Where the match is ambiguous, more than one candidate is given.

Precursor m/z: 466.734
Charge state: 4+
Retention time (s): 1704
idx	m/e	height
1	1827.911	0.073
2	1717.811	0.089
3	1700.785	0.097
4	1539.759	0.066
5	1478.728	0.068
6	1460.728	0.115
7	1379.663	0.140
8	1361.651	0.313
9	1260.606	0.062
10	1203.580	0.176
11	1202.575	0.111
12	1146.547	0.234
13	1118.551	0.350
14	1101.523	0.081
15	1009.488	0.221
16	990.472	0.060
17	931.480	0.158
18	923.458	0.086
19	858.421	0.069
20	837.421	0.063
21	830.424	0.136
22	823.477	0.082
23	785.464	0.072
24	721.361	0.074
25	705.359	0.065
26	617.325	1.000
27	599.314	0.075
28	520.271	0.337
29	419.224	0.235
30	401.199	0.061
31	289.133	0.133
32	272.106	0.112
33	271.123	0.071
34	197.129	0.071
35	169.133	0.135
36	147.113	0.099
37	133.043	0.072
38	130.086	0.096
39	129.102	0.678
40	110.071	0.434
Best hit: KC(+57.02)PVTGHTQHTPTGGGTK (high, 99%)
Mods: carbamidomethylation on C2 | Elemental formula: C77H126N26O26S | Calculated mass: 1862.9057 Da | Matched intensity: 82% | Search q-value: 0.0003 | Precursor neutral mass: 1862.907 Da | Residues whose order the peaks leave open: K1-C2, T5-Q9, G14-T17
Assigned peaks:
110.071 → imm(H)
129.102 → y1-18
130.086 → y1-17
133.043 → imm(C(cam))
147.113 → y1
169.133 → internal PV-28
197.129 → internal PV
271.123 → b2-18
272.106 → b2-17
289.133 → b2
419.224 → y5
520.271 → y6
599.314 → y7-18
617.325 → y7
837.421 → y9-18
1009.488 → b9
1118.551 → a10
1146.547 → b10
1203.580 → y12-18
1260.606 → y13-18
1361.651 → y14-18
1379.663 → y14
1460.728 → y15-18
1478.728 → y15
1700.785 → b17-17
1717.811 → b17

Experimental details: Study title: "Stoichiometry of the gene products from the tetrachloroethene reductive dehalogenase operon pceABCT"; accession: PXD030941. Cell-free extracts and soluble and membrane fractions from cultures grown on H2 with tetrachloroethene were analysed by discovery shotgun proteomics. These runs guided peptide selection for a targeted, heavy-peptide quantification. The sample was digested using trypsin. Measurements were performed with Orbitrap Exploris 480 as the instrument.